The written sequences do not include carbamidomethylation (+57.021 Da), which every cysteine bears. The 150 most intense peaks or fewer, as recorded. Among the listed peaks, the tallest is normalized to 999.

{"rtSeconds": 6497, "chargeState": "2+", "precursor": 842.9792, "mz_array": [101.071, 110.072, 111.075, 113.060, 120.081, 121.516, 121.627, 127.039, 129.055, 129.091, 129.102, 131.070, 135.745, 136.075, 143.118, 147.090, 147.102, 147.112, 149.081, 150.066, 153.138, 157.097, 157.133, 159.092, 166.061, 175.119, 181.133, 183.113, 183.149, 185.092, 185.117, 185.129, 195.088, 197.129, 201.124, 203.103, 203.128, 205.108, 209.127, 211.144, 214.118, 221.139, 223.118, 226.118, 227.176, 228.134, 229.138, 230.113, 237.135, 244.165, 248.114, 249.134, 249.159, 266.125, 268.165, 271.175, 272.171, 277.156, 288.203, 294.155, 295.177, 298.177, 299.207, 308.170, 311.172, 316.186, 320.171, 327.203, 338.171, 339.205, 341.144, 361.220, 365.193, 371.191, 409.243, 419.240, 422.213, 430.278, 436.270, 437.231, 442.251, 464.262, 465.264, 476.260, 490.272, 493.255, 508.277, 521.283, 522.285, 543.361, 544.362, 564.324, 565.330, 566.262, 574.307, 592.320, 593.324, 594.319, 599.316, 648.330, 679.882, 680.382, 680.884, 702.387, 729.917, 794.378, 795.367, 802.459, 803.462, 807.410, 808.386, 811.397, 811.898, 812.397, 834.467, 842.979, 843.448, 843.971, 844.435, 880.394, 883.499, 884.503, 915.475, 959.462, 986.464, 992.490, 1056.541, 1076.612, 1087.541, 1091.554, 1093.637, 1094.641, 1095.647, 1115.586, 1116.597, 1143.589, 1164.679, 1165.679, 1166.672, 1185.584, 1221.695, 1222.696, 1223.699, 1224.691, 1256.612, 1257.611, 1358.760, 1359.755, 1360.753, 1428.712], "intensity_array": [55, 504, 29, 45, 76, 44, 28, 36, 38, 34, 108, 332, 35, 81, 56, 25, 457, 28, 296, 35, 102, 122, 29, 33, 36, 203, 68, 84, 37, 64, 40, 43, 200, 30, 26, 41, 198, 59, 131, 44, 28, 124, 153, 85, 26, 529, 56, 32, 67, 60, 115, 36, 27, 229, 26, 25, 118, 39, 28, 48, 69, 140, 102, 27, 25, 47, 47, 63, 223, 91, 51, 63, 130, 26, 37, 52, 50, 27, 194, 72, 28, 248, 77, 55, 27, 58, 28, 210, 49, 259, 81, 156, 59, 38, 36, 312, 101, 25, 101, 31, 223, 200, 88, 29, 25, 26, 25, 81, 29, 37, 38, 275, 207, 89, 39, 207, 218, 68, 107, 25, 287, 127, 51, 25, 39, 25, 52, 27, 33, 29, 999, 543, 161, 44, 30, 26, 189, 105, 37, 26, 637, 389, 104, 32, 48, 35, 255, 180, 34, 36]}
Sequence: GVAVHGAPLPGADLAALR (0.99)
Chemical formula: C75H125N23O21; Theoretical neutral mass: 1683.9420 Da; Mass error: +1.1 ppm; Share of listed intensity explained: 61%; Backbone bonds with an ion: 11 of 17; Species: Chlamydomonas reinhardtii; Stretches of unproven order: G1-V2, P8-L9, P10-D13
Explained peaks:
1093.64: y11
1221.70: y13
1094.64: y11 M+1
228.13: b3
110.07: H immonium
1222.70: y13 M+1
592.32: b7
883.50: y9
543.36: y5
1358.76: y14
464.26: b5
266.13: HGA internal
679.88: y14^2
521.28: b6
842.98: parent^2
175.12: y1
680.38: y14^2 M+1
195.09: HG internal
436.27: a5
1164.68: y12
1359.76: y14 M+1
1095.65: y11 M+2
564.32: a7
365.19: AVHG internal
884.50: y9 M+1
157.10: b2
129.10: a2
1165.68: y12 M+1
1223.70: y13 M+2
299.21: a4
593.32: b7 M+1
339.21: GAPL internal
680.88: y14^2 M+2
226.12: GAP internal
802.46: b9
544.36: y5 M+1
465.26: b5 M+1
237.14: VH internal
327.20: b4
565.33: a7 M+1
229.14: b3 M+1
341.14: PGAD internal
522.29: b6 M+1
294.16: VHG internal
211.14: PL internal
185.13: LA internal
834.47: parent-17^2
183.15: PL-28 internal
1166.67: y12 M+2
574.31: b7-18
1360.75: y14 M+2
111.08: H immonium M+1
803.46: b9 M+1
157.13: LA-28 internal
288.20: y2
442.25: y9^2
430.28: y4
308.17: AVH internal
1076.61: y11-17
268.17: LPG internal
371.19: ADLA internal
271.18: y2-17

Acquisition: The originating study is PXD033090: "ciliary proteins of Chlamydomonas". Source organism: Chlamydomonas reinhardtii. Conditions of this sample: strain: 21gr (CC-1690, mt+); genotype: wild type; material: cilia. Protease for the digest: trypsin. How were the spectra acquired? On Q Exactive HF, using HCD.